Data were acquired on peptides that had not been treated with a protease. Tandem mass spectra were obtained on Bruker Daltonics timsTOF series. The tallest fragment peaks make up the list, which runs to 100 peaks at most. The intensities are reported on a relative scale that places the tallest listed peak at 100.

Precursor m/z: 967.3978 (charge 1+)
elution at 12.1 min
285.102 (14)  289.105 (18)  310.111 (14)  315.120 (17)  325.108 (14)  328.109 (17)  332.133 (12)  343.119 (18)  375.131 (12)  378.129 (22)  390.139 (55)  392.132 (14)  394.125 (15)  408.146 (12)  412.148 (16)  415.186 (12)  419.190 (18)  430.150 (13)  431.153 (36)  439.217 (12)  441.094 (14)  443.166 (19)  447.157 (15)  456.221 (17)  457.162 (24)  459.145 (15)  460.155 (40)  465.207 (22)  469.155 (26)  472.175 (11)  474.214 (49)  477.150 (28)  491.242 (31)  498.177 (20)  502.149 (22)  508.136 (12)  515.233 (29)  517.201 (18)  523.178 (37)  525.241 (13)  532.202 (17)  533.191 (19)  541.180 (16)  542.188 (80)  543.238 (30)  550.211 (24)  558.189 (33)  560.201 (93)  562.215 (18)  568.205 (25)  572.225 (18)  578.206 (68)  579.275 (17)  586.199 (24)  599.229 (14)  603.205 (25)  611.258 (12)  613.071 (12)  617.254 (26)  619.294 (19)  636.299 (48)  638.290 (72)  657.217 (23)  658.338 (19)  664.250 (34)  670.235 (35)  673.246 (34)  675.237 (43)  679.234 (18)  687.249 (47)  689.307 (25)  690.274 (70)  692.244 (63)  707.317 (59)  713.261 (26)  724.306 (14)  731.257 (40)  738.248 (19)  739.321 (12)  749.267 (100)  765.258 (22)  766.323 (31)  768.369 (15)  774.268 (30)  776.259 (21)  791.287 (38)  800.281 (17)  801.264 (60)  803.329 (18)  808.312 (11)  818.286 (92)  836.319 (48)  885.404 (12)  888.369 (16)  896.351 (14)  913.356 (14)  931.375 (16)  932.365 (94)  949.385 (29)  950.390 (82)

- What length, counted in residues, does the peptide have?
  Number of residues: 9.

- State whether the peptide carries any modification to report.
  Modifications to report: none.

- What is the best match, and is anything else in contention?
  MEESTNGSL (confidence 99%)

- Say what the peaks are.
  390.14,b(3)
459.15,b(4)-H2O
474.21,y(5)-NH3
477.15,b(4)
491.24,y(5)
550.21,a(5)
560.20,b(5)-H2O
578.21,b(5)
664.25,a(6)
675.24,b(6)-NH3
689.31,y(7)-H2O
690.27,y(7)-NH3
692.24,b(6)
707.32,y(7)
731.26,b(7)-H2O
749.27,b(7)
808.31,a(8)
818.29,b(8)-H2O
836.32,b(8)
949.39,prec-H2O
950.39,prec-NH3

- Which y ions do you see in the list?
  y5 and y7.